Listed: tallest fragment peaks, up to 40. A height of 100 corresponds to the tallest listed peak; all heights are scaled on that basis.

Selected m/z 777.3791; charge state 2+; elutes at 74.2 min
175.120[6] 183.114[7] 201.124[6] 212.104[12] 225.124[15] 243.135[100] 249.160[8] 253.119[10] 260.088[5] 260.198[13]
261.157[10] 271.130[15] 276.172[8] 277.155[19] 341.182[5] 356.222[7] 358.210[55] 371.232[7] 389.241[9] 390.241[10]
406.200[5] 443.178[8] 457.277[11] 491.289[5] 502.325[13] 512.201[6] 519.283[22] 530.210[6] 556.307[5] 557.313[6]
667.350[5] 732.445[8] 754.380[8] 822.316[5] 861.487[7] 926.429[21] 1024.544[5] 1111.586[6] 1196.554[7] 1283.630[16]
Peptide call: [Acetyl]-DIGDSYEFKVPNK (80%); else other (20%)
Measured neutral mass: 1552.744 Da
Fragment ions: {"y2": 261.16, "y3": 358.21, "y4": 457.28, "y6": 732.45, "y7": 861.49, "y8": 1024.54, "y9": 1111.59, "y11": 1283.63, "b2": 271.13, "b4": 443.18, "b5": 530.21, "b7": 822.32, "b10": 1196.55, "y3-NH3": 341.18, "b2-H2O": 253.12, "b5-H2O": 512.20, "a2": 243.14, "internal-PN": 212.10, "internal-GDS": 260.09, "internal-FK": 276.17}

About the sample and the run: The material is from Bombyx mori. Experimental condition: material: whole animal; time: pupa, day 3 post-pupation; stage: pupa. Digestion was done with trypsin. Note that the data were acquired on Orbitrap Exploris 480 with HCD fragmentation.